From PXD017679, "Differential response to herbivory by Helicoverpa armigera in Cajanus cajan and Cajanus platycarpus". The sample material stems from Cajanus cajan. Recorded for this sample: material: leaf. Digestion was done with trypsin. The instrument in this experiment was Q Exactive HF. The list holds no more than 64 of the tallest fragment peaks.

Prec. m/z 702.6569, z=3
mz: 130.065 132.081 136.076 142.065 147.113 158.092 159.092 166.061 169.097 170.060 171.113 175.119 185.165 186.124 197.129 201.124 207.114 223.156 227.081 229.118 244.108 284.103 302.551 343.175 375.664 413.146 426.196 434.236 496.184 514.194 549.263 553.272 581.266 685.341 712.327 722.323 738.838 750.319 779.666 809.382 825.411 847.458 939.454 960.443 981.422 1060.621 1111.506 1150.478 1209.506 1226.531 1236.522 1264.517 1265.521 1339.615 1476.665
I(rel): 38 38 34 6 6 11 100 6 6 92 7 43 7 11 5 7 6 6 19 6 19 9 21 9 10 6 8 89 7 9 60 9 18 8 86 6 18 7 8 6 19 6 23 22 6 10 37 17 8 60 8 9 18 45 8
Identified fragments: 175.119 is y1 +R, 434.236 is y4 +SAT, 549.263 is y5 +D, 712.327 is y6 +Y, 825.411 is y7 +L, 939.454 is y8 +N, 1111.506 is y10 +GD, 1226.531 is y11 +D, 1339.615 is y12 +I, 1476.665 is y13 +H, 738.838 is y13(2+), 960.443 is y18(2+), 244.108 is b2 +WG, 158.092 is y1-17, 1209.506 is y11-17, 1264.517 is b12-17, 201.124 is int. TV, 229.118 is int. ID, 136.076 is immonium Y, 159.092 is immonium W
Putative peptide: WGGETVHIDGDNLYDSATR
P(correct): 0.99
Other candidates: nothing close
Precursor error: +1.8 ppm
Explained intensity: 61%
Bonds covered: 12 of 18
Protein: Alpha-aminoadipic semialdehyde synthase (KK1_004060, A0A151SSQ2)
Organism: Cajanus cajan
Precursor neutral mass: 2104.949 Da
Stretches of unproven order: G3-V6, G10-D11, S16-T18